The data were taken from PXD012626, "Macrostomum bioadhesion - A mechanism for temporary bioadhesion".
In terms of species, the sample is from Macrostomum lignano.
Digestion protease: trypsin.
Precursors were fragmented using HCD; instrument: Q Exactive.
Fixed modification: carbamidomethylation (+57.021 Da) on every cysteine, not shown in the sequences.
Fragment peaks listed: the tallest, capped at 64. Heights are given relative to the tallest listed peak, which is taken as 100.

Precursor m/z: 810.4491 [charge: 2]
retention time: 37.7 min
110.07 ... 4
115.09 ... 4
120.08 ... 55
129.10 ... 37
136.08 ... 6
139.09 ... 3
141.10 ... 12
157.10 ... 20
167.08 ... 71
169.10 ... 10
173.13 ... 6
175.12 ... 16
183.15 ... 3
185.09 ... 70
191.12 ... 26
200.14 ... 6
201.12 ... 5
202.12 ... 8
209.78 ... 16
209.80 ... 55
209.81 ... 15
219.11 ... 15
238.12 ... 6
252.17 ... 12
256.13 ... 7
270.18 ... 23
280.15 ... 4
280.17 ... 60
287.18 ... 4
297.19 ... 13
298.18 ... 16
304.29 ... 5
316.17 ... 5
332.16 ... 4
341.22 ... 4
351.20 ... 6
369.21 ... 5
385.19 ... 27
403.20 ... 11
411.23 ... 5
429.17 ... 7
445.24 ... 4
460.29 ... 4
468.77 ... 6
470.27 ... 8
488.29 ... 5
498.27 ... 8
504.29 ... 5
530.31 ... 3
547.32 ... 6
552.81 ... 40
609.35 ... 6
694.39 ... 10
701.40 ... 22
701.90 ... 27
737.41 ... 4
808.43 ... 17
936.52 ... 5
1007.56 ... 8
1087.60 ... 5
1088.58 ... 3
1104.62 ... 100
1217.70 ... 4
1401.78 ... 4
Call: FAPSIPAKNFSALTR (confidence 99%)
Error: +0.3 ppm | Share of listed intensity explained: 75% | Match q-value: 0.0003 | Observed mass: 1618.884 Da | Order not shown by the fragments: F1-A2, A12-T14
Peak assignments: y10+ 1104.62, int PS-H2O 167.08, int PS 185.09, int PSI-H2O 280.17, Imm-F 120.08, y10++ 552.81, y13++ isotope 701.90, b4-H2O+ 385.19, a2+ 191.12, y13++ 701.40, int PS-CO 157.10, y7+ 808.43, int PSI 298.18, y1+ 175.12, b2+ 219.11, int PAK 297.19, int AP-CO 141.10, b4+ 403.20, int AP 169.10, y6+ 694.39, b5-H2O+ 498.27, y9+ 1007.56, int APS 256.13, int SI-CO 173.13, int AK 200.14, y11++ 609.35, y5+ 547.32, int APS-H2O 238.12, y8++ 468.77, int PAKN 411.23, int SI 201.12, int APSI 369.21, y9++ 504.29, b3+ 316.17, y10-NH3+ 1087.60, y8+ 936.52, y13+ 1401.78, y11+ 1217.70, y4+ 460.29